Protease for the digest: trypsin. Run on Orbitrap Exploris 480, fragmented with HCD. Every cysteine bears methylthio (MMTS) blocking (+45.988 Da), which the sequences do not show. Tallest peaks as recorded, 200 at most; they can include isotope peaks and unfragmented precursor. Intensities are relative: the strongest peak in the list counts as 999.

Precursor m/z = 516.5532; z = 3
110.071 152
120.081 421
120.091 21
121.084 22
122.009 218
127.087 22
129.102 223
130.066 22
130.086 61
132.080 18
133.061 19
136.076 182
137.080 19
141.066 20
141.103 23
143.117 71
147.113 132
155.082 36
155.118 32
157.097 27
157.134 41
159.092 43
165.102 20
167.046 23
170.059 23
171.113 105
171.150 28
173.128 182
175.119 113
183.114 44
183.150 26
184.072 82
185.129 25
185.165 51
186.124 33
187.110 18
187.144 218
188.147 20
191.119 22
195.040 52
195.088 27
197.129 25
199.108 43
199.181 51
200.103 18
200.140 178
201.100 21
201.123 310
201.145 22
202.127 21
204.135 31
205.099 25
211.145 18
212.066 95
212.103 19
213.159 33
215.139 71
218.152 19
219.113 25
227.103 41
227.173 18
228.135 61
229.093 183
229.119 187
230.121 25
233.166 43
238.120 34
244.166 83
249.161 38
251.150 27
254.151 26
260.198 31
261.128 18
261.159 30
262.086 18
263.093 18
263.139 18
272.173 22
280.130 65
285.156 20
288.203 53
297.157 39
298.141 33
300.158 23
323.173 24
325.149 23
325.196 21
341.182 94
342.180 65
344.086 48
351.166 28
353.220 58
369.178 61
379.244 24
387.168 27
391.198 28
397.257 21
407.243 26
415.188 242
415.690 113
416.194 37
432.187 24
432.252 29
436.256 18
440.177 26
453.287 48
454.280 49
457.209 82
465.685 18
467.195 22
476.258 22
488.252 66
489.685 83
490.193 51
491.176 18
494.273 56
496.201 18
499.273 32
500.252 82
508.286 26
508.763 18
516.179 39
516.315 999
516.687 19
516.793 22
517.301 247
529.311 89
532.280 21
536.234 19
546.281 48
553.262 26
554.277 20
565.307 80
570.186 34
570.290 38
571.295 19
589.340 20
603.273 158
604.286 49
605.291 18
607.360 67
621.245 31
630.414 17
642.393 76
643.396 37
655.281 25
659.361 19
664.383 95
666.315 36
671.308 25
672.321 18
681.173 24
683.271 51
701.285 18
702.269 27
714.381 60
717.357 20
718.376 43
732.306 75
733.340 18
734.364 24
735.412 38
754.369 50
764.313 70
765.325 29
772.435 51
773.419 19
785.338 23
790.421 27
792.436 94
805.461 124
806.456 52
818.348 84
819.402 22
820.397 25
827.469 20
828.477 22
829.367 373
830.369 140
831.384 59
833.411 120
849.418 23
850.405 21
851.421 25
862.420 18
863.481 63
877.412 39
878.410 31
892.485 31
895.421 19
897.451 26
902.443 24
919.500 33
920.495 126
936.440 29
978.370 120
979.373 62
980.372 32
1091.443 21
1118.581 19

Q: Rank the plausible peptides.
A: NNIDICPECGHLK, confident, 99%

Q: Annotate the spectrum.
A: 110.071 [imm H]; 129.102 [y1-H2O]; 130.086 [y1-NH3]; 147.113 [y1]; 201.100 [a2]; 212.066 [b2-NH3]; 229.093 [b2]; 260.198 [y2]; 325.149 [b3-NH3]; 342.180 [b3]; 344.086 [CGH internal]; 379.244 [y3-H2O]; 397.257 [y3]; 415.188 [y7++]; 415.690 [y7++ isotope]; 416.194 [y7++ 2nd isotope]; 440.177 [b4-NH3]; 454.280 [y4]; 457.209 [b4]; 489.685 [y8++]; 553.262 [b5-NH3]; 570.290 [b5]; 571.295 [b5 isotope]; 603.273 [y5]; 701.285 [b12++]; 702.269 [b6-NH3]; 732.306 [y6]; 829.367 [y7]; 830.369 [y7 isotope]; 978.370 [y8]; 979.373 [y8 isotope]; 980.372 [y8 2nd isotope]; 1091.443 [y9]